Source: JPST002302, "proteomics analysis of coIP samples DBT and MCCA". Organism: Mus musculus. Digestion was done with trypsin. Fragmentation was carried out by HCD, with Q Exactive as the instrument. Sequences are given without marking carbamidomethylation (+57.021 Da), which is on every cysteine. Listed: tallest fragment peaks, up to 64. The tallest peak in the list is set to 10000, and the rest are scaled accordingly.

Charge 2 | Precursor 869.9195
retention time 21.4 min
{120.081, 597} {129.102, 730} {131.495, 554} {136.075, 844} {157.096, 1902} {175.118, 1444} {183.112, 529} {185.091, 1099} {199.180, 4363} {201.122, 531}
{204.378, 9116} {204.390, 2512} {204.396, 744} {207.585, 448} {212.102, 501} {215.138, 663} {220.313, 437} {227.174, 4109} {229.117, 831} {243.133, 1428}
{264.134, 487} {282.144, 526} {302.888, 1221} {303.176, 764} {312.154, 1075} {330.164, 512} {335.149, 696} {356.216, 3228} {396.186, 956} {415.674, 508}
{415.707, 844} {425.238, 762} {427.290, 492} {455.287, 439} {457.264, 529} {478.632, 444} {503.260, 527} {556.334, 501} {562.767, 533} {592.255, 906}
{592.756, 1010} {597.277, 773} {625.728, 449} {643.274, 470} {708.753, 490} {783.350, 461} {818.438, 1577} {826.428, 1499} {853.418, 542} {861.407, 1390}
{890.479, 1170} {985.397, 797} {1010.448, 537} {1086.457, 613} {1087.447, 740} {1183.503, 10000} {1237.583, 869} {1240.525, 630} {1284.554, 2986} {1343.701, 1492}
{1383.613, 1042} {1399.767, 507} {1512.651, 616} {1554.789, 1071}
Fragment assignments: 136.075 = immonium Y; 175.118 = y1; 183.112 = int. VT-H2O; 199.180 = a2; 201.122 = int. VT; 215.138 = int. LQ(+0.98)-CO; 227.174 = b2; 229.117 = int. Q(+0.98)V; 243.133 = int. LQ(+0.98); 312.154 = int. Q(+0.98)VT-H2O; 330.164 = int. Q(+0.98)VT; 335.149 = y2; 356.216 = b3; 427.290 = a4; 455.287 = b4; 556.334 = b5; 592.255 = y10++; 592.756 = y10++ isotope; 597.277 = y4; 783.350 = y6; 861.407 = precursor-NH3++; 985.397 = y8; 1086.457 = y9; 1183.503 = y10; 1284.554 = y11; 1383.613 = y12; 1512.651 = y13
Candidate sequences:
  LLQ(+0.98)VTPTDSGEYVCR: 99%
Modified residues: deamidation on Q3; Molecular formula: C74H119N19O27S; Precursor error: +0.1 ppm; Explained intensity: 52%; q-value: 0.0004; From protein: Basement membrane-specific heparan sulfate proteoglycan core protein (Hspg2, E9PZ16); Protein's organism: Mus musculus; Neutral mass: 1737.824 Da; Order taken from the database: D8-S9, G10-E11, Y12-V13